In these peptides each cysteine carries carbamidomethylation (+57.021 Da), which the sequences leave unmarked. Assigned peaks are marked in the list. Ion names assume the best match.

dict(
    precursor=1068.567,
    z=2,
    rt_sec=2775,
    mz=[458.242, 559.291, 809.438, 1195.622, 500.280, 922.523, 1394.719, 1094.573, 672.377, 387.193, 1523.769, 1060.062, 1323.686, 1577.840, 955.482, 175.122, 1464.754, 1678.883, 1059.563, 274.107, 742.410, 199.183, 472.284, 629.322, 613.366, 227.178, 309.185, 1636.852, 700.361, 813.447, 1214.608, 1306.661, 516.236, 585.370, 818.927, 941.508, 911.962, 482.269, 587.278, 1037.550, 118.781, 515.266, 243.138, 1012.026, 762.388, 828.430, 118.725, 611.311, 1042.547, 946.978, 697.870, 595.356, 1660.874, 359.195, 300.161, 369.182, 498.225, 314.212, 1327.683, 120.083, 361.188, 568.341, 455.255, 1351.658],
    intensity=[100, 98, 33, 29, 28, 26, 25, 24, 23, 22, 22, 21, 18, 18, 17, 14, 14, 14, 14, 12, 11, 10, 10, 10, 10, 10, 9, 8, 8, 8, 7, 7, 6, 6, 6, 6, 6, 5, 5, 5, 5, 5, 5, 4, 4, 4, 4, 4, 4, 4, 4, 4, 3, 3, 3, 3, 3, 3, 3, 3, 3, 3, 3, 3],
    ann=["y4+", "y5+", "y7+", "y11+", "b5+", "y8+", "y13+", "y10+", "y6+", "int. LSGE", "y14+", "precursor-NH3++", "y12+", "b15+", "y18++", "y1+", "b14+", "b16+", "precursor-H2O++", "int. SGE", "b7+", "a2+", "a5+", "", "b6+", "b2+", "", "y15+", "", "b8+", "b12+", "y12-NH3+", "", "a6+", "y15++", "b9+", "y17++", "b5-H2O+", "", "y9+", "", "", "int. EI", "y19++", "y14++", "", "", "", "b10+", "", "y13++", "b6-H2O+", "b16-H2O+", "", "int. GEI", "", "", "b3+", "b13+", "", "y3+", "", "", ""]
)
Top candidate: ILSGEIEAQTGDIHITPGER 0.99
Modified residues: none
Elemental formula: C91H150N26O33
Calculated mass: 2135.0859 Da
Explained intensity: 89%
Backbone bonds with an ion: 17 of 19
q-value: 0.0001
From protein: ABC transporter ATP-binding protein (ykpA, A0A1D2KY73)
Protein's organism: Brochothrix thermosphacta
Precursor neutral mass: 2135.119 Da

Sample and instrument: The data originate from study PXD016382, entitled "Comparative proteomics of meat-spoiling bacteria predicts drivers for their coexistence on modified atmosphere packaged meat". Recorded for this sample: material: bacterial cells; medium: meat simulation medium; time: exponential growth phase. Enzymatic digestion was performed using trypsin. How were the spectra acquired? On Q Exactive HF-X, using HCD.